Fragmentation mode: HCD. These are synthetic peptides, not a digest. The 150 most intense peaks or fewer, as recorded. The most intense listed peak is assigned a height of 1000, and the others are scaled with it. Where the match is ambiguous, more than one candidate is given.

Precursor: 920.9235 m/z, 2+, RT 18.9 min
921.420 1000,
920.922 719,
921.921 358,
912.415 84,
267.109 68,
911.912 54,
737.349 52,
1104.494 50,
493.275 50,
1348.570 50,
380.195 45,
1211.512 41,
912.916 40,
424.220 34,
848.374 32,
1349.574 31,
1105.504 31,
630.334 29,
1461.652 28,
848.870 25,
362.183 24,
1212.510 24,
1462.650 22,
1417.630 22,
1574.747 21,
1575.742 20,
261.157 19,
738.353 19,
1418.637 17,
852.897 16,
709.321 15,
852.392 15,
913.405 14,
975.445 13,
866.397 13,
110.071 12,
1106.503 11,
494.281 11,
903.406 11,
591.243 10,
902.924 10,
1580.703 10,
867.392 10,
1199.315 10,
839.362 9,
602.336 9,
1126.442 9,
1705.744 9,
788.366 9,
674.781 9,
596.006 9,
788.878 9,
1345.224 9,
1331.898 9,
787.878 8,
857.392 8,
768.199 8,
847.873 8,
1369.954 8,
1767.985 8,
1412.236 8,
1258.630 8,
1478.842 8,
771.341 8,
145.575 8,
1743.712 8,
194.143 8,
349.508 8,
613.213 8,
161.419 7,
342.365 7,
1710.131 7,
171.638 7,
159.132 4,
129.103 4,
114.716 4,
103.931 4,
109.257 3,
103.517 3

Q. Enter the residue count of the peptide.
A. Number of residues: 15.

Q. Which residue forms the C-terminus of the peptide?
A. Lysine [K].

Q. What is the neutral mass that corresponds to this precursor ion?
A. A neutral mass of 1839.832 Da follows from (m/z − 1.00728) × 2.

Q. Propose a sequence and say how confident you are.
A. HEIIHSEEEPSEYNK (prob. 0.99)

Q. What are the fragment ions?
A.
imm. H	110.071
y1-H2O	129.103
y2	261.157
b2	267.109
b3-H2O	362.183
b3	380.195
y3	424.220
b4	493.275
b4 isotope	494.281
int(PSEYN)	591.243
b5	630.334
y11²⁺	674.781
b12²⁺	709.321
y6	737.349
y6 isotope	738.353
y13²⁺	787.878
b14-NH3²⁺	839.362
b14²⁺	847.873
y7-H2O	848.374
y14²⁺	852.392
y14²⁺ isotope	852.897
y7	866.397
precursor-H2O²⁺	911.912
precursor-NH3²⁺	912.415
precursor-NH3²⁺ isotope	912.916
precursor²⁺	920.922
precursor²⁺ isotope	921.420
precursor²⁺ 2nd isotope	921.921
b8	975.445
b9	1104.494
b9 isotope	1105.504
b9 2nd isotope	1106.503
y10	1211.512
y10 isotope	1212.510
y11	1348.570
y11 isotope	1349.574
b12	1417.630
b12 isotope	1418.637
y12	1461.652
y12 isotope	1462.650
y13	1574.747
y13 isotope	1575.742
b13	1580.703

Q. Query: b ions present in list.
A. b2, b3, b4, b5, b8, b9, b12, b13 and b14.

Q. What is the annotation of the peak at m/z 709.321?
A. What appears at m/z 709.321 is b12²⁺, namely the first 12 residues (HEIIHSEEEPSE), charge 2+.

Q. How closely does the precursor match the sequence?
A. By calculation the m/z is 920.9210, which means an error of +2.7 ppm.